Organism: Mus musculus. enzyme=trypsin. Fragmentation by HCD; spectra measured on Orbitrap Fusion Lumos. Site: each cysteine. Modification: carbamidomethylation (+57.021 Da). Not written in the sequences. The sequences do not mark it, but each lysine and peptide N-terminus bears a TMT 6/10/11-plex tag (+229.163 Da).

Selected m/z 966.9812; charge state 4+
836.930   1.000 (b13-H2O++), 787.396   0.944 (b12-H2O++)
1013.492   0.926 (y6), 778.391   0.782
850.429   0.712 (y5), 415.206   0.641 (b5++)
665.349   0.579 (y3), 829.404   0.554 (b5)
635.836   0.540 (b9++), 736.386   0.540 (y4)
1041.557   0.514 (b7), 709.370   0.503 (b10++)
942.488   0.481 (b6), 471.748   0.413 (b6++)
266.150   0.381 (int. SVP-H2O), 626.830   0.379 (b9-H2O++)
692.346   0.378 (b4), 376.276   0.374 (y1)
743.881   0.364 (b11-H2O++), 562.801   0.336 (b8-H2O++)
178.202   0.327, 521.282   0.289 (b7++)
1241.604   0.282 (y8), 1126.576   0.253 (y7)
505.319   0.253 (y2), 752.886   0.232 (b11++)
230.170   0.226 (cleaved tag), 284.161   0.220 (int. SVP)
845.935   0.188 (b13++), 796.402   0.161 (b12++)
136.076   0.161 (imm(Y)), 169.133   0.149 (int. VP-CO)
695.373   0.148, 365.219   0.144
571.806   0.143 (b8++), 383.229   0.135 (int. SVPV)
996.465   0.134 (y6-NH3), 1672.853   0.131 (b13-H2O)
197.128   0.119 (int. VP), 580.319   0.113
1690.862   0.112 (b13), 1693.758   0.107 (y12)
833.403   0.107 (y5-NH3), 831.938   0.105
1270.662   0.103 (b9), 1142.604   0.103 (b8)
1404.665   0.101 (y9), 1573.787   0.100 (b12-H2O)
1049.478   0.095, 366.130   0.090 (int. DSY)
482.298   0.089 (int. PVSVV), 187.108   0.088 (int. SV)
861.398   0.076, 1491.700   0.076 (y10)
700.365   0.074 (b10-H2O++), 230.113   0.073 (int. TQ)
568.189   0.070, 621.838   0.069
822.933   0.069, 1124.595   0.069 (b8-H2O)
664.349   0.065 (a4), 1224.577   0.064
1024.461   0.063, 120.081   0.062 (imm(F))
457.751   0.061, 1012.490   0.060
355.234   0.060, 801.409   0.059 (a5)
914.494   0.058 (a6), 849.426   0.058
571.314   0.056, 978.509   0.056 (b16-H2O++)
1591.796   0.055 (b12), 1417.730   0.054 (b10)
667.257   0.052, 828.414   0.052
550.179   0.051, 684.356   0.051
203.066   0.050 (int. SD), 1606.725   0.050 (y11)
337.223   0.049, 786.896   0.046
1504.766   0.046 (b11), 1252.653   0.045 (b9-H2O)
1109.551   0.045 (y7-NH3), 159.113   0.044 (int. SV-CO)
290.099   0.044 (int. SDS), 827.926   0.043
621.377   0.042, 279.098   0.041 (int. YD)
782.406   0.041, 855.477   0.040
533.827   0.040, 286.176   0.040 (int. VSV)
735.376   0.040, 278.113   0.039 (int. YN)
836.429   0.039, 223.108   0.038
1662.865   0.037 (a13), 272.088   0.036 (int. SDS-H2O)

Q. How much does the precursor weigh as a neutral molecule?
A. That works out to 3863.896 Da: (m/z − 1.00728) × 4.

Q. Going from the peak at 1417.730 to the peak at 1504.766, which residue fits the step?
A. Peak-to-peak difference 87.036; matches serine (S), residue mass 87.032.

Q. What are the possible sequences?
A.
#1 DAFEHIVTQFSSVPVSVVSDSYDIYNACEK (prob. 99%)